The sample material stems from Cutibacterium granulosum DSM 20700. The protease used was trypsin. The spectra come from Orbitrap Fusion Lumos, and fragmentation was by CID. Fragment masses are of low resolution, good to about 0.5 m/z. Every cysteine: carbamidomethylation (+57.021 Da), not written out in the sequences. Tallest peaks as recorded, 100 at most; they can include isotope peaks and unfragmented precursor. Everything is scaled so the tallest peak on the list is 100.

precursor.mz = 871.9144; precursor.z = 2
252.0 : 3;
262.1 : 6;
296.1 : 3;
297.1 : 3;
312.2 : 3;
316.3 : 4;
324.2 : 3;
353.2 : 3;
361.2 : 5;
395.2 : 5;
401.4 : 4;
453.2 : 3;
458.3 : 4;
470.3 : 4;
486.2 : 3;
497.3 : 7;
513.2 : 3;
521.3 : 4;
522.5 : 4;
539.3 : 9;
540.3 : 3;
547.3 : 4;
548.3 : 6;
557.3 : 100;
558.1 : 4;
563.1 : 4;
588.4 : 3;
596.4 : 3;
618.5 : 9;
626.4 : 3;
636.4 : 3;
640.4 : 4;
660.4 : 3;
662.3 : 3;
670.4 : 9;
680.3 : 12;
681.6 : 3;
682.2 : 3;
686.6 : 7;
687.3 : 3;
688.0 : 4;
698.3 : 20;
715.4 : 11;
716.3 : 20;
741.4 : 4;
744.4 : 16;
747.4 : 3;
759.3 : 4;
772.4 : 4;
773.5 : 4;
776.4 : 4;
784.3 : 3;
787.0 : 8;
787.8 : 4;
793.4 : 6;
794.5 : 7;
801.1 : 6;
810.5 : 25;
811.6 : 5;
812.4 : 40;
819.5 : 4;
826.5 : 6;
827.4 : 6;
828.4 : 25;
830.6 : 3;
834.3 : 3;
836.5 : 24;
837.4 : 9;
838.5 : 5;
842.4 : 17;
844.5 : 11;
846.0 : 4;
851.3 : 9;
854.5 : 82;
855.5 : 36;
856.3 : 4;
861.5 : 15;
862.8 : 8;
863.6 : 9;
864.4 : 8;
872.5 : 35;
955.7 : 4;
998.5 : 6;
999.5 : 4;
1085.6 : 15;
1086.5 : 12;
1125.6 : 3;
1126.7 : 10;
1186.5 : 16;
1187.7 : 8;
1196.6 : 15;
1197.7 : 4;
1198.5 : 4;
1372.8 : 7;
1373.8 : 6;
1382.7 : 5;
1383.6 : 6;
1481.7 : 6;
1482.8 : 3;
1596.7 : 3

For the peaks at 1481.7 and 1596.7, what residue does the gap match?
The peaks are 115.0 apart, matching aspartate (D) with residue mass 115.0.

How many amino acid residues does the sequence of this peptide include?
15 residues long.

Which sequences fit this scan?
1. AVAEWTSHNEAWVDK - 99%

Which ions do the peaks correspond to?
* 262.1 = y2
* 361.2 = y3
* 547.3 = y4
* 618.5 = y5
* 747.4 = y6
* 861.5 = y7
* 998.5 = y8
* 1085.6 = y9
* 1186.5 = y10
* 1372.8 = y11
* 836.5 = y14^2
* 557.3 = b5
* 1125.6 = b10
* 1196.6 = b11
* 1382.7 = b12
* 1481.7 = b13
* 1596.7 = b14
* 844.5 = y7-NH3
* 353.2 = b4-H2O
* 539.3 = b5-H2O
* 640.4 = b6-H2O
* 854.5 = a8
* 540.3 = b5-H2O iso1
* 999.5 = y8 iso1
* 1086.5 = y9 iso1
* 1187.7 = y10 iso1
* 1197.7 = b11 iso1
* 1373.8 = y11 iso1
* 1482.8 = b13 iso1

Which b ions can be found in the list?
b5, b10, b11, b12, b13 and b14.